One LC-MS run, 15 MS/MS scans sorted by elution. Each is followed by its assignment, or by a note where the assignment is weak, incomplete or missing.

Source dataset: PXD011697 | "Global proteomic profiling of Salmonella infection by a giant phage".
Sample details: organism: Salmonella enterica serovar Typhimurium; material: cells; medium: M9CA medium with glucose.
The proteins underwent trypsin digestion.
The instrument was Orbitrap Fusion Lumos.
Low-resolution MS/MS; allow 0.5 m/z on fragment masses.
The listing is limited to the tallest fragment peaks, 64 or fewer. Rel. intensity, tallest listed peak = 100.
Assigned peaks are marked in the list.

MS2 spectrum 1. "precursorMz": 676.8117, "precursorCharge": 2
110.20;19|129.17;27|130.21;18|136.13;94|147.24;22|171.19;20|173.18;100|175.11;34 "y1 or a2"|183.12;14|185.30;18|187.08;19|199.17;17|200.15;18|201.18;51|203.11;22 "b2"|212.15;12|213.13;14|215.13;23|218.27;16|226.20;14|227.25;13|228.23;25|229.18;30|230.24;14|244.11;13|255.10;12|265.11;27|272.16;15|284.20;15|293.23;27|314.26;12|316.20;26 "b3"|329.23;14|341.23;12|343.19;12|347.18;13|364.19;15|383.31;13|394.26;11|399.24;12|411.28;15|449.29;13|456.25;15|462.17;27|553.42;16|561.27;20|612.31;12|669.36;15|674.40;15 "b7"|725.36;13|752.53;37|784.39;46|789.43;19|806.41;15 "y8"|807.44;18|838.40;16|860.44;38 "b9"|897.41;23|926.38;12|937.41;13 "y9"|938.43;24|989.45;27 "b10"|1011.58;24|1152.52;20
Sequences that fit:
#1 MALVMGAEGEGMR with an M+1 precursor 65%
Precursor neutral mass: 1351.609 Da (M+1 peak)

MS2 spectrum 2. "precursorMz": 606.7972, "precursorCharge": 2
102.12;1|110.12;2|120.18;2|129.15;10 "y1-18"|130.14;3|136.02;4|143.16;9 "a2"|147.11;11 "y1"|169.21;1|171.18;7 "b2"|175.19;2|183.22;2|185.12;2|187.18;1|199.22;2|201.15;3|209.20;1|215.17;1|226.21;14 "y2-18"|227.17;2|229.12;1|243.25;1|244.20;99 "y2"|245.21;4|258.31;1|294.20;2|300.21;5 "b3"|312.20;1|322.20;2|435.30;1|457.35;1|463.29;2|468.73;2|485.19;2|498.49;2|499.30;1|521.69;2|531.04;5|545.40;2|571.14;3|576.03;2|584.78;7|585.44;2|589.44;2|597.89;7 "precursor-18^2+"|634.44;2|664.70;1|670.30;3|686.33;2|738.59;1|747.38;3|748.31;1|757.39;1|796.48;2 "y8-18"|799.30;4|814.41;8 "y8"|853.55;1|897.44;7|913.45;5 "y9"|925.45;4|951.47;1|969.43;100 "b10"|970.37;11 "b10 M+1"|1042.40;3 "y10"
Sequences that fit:
#1 GLEVGATGFDPK with a sodium ion in place of a proton (+21.982 Da); the site is not settled 90%
Precursor neutral mass: 1211.580 Da

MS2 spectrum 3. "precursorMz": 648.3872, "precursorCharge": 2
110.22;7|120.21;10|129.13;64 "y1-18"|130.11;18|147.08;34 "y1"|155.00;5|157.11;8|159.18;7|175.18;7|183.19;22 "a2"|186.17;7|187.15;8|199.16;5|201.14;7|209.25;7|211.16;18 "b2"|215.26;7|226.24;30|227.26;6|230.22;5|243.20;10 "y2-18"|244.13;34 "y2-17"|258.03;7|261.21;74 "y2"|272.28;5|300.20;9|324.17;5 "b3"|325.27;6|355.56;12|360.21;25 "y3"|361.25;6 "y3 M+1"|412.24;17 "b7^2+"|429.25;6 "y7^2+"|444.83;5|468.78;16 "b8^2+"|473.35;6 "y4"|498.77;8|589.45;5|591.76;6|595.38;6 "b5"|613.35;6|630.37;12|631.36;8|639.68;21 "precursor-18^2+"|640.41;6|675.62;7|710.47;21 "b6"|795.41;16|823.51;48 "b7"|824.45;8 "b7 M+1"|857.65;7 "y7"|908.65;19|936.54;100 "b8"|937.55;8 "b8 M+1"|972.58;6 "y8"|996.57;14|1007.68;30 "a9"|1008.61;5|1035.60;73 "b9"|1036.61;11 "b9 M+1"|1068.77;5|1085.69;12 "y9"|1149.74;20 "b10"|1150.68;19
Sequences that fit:
#1 (+26)-LALDRDIIVNK 80%
Precursor neutral mass: 1294.760 Da

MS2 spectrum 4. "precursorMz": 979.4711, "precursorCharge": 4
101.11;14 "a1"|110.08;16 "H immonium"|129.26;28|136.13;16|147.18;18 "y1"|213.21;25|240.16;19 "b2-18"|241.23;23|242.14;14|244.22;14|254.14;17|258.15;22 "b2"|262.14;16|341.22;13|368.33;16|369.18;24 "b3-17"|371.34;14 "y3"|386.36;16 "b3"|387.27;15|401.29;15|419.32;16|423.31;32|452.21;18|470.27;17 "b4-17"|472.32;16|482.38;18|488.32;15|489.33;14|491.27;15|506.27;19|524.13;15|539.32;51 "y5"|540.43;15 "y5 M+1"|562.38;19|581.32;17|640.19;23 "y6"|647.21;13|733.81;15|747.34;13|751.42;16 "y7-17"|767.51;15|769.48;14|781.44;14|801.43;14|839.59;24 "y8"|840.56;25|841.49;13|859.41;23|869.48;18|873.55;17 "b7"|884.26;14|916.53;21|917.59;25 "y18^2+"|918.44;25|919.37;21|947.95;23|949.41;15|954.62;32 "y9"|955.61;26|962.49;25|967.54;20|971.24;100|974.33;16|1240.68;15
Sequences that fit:
#1 QEQTEEQQIVEEQRPVEPPVETAADVDAQTPAHSK with an M+1 precursor 75%
#2 QEQTEEQQIVEEQRPVEPPVETAADVDAQ(deam)TPAHSK 15%
A deamidated peptide is hard to tell from a heavier isotope of the unmodified one.
Precursor neutral mass: 3913.855 Da (M+1 peak)

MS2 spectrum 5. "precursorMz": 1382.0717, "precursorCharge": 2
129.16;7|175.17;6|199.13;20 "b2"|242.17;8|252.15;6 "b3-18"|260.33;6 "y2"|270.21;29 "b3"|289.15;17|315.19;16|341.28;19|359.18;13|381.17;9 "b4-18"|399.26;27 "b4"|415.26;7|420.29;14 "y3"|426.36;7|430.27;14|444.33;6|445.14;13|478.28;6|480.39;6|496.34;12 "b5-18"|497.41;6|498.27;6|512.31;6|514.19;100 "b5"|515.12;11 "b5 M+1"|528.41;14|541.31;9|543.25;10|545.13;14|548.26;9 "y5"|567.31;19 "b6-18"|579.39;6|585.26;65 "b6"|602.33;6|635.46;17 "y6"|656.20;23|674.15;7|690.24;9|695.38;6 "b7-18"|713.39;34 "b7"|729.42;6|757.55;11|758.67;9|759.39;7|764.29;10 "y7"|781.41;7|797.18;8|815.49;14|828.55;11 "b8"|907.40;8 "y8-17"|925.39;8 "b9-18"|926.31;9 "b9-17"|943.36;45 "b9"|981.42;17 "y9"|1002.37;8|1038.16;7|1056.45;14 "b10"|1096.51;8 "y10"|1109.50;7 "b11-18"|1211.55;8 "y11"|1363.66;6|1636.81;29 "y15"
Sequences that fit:
#1 (+26)-DGAEDAQDDLAPSIQDDGC(cam)ESGAC(cam)KI 85%
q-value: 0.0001; Precursor neutral mass: 2762.129 Da

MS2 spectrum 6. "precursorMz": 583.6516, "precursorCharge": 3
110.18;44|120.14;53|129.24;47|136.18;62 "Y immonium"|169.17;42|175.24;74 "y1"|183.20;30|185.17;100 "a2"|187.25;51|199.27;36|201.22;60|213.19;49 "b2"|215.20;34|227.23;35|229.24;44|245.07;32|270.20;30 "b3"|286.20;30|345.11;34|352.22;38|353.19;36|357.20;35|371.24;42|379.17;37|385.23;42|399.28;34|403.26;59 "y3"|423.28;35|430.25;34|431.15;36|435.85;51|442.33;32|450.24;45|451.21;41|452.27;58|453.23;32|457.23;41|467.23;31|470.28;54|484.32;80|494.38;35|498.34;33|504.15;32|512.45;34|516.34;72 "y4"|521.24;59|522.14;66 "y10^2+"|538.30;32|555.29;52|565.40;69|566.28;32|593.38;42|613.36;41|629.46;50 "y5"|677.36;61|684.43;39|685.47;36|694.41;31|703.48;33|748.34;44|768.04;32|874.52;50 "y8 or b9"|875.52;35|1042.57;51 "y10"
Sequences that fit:
#1 IVGMYAAPAGSTLLIDR with an M+1 precursor 99%
Chemical formula: C78H130N20O23S; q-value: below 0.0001; Precursor neutral mass: 1747.933 Da (M+1 peak)

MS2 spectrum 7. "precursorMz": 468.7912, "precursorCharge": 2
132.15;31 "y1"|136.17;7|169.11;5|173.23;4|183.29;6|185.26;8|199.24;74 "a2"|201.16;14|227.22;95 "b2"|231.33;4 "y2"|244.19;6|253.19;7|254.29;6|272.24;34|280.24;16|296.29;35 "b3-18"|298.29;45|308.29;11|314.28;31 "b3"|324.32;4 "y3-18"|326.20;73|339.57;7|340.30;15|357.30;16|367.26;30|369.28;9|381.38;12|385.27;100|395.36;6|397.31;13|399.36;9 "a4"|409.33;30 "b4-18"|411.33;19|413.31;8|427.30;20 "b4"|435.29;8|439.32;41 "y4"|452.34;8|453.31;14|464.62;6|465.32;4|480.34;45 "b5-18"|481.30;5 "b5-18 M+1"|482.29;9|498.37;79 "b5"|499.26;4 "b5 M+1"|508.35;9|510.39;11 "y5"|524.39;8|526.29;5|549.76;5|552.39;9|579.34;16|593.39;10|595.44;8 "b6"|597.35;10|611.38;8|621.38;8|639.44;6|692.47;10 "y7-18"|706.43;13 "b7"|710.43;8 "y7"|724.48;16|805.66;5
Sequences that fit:
#1 IISLAPE(-h2o)VL 85%
Chemical formula: C45H77N9O12; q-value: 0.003; Precursor neutral mass: 935.568 Da

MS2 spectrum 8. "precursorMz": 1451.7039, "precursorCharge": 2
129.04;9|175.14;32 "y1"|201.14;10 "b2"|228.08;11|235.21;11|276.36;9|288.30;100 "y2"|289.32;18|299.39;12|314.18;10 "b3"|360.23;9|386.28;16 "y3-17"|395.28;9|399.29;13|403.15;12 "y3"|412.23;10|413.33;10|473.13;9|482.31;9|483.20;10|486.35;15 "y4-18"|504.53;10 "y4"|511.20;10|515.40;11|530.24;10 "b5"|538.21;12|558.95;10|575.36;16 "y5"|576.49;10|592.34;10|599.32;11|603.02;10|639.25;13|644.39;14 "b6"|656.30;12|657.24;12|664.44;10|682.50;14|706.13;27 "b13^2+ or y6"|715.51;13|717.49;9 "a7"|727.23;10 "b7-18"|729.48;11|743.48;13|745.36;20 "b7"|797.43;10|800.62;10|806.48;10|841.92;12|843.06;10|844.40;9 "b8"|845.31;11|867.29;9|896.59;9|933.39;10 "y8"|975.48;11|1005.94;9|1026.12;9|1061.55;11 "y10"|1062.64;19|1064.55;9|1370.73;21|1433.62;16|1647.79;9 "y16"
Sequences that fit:
#1 AEIESNTVIC(cam)HGVETLSGAQVMATDLR with an M+1 precursor 99%
Chemical formula: C120H201N35O44S2; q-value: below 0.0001; Precursor neutral mass: 2901.393 Da (M+1 peak)

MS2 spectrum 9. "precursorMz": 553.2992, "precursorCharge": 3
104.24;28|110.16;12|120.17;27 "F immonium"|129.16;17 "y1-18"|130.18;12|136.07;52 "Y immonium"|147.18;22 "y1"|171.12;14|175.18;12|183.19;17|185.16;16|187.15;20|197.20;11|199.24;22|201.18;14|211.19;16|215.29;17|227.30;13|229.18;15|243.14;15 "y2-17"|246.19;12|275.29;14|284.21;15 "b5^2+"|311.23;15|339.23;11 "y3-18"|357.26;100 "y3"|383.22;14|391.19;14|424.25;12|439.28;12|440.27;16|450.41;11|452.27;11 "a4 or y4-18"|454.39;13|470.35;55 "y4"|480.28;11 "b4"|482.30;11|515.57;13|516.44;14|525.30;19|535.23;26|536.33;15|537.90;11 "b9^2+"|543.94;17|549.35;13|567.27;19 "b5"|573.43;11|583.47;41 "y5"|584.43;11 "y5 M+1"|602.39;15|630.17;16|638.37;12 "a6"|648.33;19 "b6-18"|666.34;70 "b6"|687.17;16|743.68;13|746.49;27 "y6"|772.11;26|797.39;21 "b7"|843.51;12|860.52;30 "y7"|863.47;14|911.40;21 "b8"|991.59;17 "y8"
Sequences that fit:
#1 KGM(ox)FSVMNYLLPLK with an M+1 precursor 99%
Chemical formula: C77H125N17O19S2; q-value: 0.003; Precursor neutral mass: 1656.876 Da (M+1 peak)

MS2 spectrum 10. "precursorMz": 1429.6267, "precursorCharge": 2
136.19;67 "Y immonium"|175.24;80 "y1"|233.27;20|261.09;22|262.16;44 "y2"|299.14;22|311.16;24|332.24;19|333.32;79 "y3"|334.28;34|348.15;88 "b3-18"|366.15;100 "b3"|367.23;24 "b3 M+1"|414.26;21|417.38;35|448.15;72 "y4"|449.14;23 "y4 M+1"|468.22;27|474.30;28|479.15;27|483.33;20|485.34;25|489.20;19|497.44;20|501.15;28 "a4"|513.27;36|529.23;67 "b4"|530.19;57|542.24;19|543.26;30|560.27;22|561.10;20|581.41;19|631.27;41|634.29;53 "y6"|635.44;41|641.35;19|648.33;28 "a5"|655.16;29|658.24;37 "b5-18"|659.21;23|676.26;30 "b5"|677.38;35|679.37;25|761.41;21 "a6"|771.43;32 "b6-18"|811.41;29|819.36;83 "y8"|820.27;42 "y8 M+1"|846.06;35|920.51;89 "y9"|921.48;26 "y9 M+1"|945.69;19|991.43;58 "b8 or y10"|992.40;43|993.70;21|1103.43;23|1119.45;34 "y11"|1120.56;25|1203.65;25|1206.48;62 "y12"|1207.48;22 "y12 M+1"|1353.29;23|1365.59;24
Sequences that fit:
#1 DSYYFISDEM(ox)AEALSQATGQSVDASR with an M+1 precursor 99%
Chemical formula: C120H181N31O48S; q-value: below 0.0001; Precursor neutral mass: 2857.239 Da (M+1 peak)

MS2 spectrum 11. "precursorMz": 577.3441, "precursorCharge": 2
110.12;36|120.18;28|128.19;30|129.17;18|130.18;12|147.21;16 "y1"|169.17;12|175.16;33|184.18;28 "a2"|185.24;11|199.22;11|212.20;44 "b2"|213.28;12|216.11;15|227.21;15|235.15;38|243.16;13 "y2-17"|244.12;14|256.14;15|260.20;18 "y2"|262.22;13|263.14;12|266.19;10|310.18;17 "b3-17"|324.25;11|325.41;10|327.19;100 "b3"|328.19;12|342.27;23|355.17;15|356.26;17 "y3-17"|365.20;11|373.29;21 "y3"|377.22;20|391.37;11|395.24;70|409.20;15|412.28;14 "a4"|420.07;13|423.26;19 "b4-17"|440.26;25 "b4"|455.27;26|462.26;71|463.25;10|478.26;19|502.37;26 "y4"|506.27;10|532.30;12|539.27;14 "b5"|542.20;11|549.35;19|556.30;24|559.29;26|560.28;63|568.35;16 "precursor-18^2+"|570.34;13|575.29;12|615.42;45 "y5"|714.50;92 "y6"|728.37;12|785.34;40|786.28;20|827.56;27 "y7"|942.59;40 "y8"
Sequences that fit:
#1 (+26)-ANDIVIELLK 80%
Precursor neutral mass: 1152.674 Da

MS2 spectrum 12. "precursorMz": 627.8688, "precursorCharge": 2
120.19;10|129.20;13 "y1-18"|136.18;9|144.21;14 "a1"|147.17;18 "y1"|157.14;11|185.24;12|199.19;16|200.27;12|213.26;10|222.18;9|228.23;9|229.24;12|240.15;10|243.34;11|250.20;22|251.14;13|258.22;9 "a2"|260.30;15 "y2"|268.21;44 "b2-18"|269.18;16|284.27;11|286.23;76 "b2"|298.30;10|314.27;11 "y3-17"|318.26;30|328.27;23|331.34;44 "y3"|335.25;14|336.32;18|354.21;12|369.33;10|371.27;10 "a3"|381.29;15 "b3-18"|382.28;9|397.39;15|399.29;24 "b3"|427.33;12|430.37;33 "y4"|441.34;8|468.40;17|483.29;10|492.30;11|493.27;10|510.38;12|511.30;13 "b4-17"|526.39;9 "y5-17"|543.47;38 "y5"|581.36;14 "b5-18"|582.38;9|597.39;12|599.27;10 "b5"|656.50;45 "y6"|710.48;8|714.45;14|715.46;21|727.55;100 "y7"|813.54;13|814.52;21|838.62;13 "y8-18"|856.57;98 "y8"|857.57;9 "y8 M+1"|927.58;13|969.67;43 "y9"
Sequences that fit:
#1 (ac)-ENLEALLVALK 40%
Precursor neutral mass: 1253.723 Da

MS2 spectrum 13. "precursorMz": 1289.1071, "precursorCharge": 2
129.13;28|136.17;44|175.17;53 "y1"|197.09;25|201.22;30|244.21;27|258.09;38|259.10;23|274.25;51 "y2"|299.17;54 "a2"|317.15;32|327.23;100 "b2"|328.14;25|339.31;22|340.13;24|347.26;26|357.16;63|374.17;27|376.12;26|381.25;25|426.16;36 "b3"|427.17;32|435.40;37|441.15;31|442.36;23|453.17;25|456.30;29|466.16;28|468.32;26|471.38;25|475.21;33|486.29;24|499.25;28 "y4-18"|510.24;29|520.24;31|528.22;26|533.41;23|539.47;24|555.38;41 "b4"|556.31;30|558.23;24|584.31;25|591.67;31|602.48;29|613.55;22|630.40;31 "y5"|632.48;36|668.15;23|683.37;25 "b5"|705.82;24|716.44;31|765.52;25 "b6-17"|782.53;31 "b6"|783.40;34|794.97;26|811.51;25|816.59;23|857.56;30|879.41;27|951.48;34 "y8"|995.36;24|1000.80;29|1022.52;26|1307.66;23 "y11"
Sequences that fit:
#1 YYVEQVIDSTAENISSM(ox)LQDVR with an M+1 precursor 70%
#2 YYVEQVIDSTAEN(deam)ISSM(ox)LQDVR 20%
#3 YYVEQ(deam)VIDSTAENISSM(ox)LQDVR 10%
A deamidated peptide is hard to tell from a heavier isotope of the unmodified one.
Precursor neutral mass: 2576.200 Da (M+1 peak)

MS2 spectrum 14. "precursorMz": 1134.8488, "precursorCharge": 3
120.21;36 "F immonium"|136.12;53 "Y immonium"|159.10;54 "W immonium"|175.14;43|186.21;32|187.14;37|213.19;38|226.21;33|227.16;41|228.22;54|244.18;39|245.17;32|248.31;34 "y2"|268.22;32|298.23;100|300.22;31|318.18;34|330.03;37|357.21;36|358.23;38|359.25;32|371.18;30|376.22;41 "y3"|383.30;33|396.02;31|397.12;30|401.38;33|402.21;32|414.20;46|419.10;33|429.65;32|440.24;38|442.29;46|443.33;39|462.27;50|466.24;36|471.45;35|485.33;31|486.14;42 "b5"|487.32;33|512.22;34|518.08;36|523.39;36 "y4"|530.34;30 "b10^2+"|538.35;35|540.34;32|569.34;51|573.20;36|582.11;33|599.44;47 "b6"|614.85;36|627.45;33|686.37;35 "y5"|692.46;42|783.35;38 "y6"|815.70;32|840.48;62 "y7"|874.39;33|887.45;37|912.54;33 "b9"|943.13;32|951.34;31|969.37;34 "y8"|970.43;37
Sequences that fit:
#1 STPEAIEAIM(ox)DGMNWLNLEWDEGPYFQTK with an M+1 precursor 65%
#2 STPEAIEAIMDGM(ox)NWLNLEWDEGPYFQTK with an M+1 precursor 20%
Positional isomers that this scan does not fully resolve.
Precursor neutral mass: 3401.525 Da (M+1 peak)

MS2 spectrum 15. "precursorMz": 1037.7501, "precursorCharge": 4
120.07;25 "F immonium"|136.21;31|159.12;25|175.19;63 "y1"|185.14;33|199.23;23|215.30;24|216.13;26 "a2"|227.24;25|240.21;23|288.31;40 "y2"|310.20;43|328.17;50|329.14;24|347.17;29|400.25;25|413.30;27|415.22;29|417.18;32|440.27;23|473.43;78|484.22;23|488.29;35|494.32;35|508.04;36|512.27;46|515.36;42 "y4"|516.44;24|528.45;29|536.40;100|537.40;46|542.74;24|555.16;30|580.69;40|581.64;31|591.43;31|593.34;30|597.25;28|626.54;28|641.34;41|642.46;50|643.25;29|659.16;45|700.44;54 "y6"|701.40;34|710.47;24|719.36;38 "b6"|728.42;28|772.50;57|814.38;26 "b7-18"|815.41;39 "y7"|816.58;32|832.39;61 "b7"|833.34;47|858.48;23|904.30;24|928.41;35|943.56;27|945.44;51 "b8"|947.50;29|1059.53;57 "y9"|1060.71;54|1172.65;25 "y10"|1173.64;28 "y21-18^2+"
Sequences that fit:
#1 NEQM(ox)AELLSGALAPETLAESFIAVC(cam)GEQLDEN(deam)GQNLIR 90%
Chemical formula: C175H283N47O65S2; Precursor neutral mass: 4146.971 Da